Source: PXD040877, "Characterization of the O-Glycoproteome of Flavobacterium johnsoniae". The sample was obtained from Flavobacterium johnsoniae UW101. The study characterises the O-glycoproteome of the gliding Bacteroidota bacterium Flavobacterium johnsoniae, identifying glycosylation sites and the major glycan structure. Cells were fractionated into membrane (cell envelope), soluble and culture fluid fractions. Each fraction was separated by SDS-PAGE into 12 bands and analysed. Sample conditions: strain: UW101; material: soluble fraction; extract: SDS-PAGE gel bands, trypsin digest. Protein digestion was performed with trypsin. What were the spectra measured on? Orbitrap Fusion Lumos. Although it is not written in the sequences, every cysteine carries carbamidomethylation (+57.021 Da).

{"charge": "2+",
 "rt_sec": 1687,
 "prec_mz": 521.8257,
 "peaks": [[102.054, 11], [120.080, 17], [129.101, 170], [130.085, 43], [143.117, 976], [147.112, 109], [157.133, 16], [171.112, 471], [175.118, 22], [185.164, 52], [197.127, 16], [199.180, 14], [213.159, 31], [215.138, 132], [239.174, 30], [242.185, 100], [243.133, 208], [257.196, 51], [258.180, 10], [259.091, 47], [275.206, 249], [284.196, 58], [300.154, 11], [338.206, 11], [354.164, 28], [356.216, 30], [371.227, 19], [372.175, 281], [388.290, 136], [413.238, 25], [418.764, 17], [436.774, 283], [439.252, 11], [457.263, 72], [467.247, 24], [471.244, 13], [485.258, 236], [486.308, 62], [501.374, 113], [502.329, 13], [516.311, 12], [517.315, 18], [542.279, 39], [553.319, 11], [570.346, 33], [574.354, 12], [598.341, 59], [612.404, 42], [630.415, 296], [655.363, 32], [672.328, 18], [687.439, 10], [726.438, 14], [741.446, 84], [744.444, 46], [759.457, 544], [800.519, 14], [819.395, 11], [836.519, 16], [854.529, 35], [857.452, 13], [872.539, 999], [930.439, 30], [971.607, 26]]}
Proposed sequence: AVLEEIIKK (prob. 99%)
Modifications: none; Monoisotopic mass: 1041.6434 Da; Bonds covered: 8 of 8; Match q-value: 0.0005; Source protein: DUF4258 domain-containing protein (Fjoh_2910, A5FFS9); Order not fixed by the main ion series: none
Fragment ions: 147.112 -> y1, 275.206 -> y2, 388.290 -> y3, 501.374 -> y4, 630.415 -> y5, 759.457 -> y6, 872.539 -> y7, 436.774 -> y7 2+, 971.607 -> y8, 486.308 -> y8 2+, 171.112 -> b2, 284.196 -> b3, 413.238 -> b4, 542.279 -> b5, 655.363 -> b6, 129.101 -> y1-H2O, 130.085 -> y1-NH3, 257.196 -> y2-H2O, 258.180 -> y2-NH3, 612.404 -> y5-H2O, 741.446 -> y6-H2O, 371.227 -> y6-H2O 2+, 854.529 -> y7-H2O, 143.117 -> a2, 185.164 -> VL-CO internal, 213.159 -> VL internal, 215.138 -> LE-CO internal, 242.185 -> IK internal, 243.133 -> LE internal, 259.091 -> EE internal, 338.206 -> EII-H2O internal, 354.164 -> LEE-H2O internal, 356.216 -> EII internal, 372.175 -> LEE internal, 471.244 -> VLEE internal, 485.258 -> LEEI internal, 102.054 -> imm. E